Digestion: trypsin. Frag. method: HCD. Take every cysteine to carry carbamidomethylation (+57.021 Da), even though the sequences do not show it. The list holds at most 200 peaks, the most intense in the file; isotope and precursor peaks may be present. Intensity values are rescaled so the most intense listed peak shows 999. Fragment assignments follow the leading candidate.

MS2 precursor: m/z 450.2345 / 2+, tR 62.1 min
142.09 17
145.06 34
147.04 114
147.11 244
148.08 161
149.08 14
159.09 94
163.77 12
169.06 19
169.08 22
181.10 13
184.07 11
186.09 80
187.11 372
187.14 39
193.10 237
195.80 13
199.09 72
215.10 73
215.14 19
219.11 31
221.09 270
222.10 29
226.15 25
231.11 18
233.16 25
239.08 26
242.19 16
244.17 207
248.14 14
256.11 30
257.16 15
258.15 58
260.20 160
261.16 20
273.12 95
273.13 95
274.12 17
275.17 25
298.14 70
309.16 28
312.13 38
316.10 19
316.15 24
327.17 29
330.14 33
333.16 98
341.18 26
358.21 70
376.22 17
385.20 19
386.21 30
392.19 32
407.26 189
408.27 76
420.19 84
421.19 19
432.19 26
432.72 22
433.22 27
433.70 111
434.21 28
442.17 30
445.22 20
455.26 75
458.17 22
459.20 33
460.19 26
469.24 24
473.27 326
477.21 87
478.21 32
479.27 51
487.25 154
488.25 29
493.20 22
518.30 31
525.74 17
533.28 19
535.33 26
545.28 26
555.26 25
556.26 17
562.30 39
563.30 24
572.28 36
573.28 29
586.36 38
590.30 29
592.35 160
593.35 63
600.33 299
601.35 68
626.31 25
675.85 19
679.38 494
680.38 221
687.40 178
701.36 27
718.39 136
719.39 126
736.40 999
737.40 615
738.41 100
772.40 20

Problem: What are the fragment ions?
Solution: 147.11 y1 +K; 260.20 y2 +L; 407.26 y3 +F; 535.33 y4 +Q; 592.35 y5 +G; 679.38 y6 +S; 736.40 y7 +G; 221.09 b2 +YG; 493.20 b5 +SGQ; 242.19 y2-H2O; 518.30 y4-NH3; 718.39 y7-H2O; 193.10 a2; 145.06 int GS; 186.09 int GQ; 233.16 int FL-CO; 261.16 int FL; 273.12 int SGQ; 330.14 int GSGQ; 333.16 int GQF; 420.19 int SGQF; 222.10 b2 M+1; 274.12 int SGQ M+1; 408.27 y3 M+1; 421.19 int SGQF M+1; 593.35 y5 M+1; 680.38 y6 M+1; 737.40 y7 M+1; 738.41 y7 M+2

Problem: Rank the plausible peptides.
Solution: YGSGQFLK
Estimated probability: 99%

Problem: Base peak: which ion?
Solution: Peak m/z 736.40 -> y7: the last 7 residues (GSGQFLK), charge 1+.

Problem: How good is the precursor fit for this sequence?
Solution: Calculated m/z: 450.2347; error: -0.5 ppm.